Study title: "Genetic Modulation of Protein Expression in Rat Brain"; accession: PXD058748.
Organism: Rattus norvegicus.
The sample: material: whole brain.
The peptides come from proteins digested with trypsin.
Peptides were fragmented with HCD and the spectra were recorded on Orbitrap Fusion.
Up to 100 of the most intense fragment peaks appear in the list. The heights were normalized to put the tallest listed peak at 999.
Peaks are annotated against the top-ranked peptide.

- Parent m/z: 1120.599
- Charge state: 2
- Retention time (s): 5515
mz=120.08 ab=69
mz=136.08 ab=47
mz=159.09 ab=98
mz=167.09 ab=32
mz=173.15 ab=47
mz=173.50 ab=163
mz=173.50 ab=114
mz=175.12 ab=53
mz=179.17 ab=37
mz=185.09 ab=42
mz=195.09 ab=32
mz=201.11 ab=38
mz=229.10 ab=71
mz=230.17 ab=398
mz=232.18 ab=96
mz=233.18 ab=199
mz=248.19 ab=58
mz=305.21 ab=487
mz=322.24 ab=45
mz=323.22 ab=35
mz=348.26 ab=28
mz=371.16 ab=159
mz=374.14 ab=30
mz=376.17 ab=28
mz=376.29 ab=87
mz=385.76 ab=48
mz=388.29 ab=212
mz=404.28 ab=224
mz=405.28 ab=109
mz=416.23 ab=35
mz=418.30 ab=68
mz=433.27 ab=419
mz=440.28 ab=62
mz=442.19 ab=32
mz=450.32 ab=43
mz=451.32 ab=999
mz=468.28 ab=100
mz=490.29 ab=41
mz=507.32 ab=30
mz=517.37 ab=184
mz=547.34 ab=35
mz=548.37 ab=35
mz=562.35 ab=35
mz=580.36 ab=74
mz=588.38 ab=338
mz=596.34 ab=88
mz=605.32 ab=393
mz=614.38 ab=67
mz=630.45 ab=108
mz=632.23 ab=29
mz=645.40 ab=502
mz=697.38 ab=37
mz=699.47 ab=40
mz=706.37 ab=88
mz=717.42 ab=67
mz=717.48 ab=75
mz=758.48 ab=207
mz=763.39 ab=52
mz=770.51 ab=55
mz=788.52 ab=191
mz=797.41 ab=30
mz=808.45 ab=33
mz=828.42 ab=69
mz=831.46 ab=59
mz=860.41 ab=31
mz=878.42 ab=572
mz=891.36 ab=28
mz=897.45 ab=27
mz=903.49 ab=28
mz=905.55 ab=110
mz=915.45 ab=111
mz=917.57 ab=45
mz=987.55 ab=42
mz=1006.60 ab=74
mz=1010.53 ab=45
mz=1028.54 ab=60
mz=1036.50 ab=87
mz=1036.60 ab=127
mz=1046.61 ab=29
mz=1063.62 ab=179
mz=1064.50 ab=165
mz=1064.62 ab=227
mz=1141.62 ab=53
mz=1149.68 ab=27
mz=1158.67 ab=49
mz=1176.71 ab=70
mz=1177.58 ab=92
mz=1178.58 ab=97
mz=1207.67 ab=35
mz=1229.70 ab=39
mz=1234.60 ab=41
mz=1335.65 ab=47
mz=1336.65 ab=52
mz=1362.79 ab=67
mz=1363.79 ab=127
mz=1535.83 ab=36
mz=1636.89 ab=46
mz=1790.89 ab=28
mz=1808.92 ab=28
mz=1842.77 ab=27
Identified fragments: 451.32: y_1 | 588.38: y_2 | 645.40: y_3 | 758.48: y_4 | 905.55: y_5 | 1006.60: y_6 | 1063.62: y_7 | 1176.71: y_8 | 1362.79: y_9 | 433.27: b_1 | 490.29: b_2 | 605.32: b_3 | 706.37: b_4 | 763.39: b_5 | 878.42: b_6 | 1064.50: b_7 | 1177.58: b_8 | 1234.60: b_9 | 1335.65: b_10 | 1790.89: y_14-NH3 | 860.41: b_6-H2O | 405.28: a_1 | 1036.50: a_7 | 167.09: internal GH-CO | 195.09: internal GH | 120.08: imm. F | 159.09: imm. W | 305.21: cleaved tag | 1064.62: y_7 13C | 1178.58: b_8 13C | 1336.65: b_10 13C
Possible identities: {"[TMTpro]-QGDTGDWIGTFLGHK[TMTpro]": "99%"}
Modifications: a TMTpro tag on the N-terminus and a TMTpro tag on K15
Intensity explained: 54%
Bond coverage: 14 of 14
Stretches of unproven order: none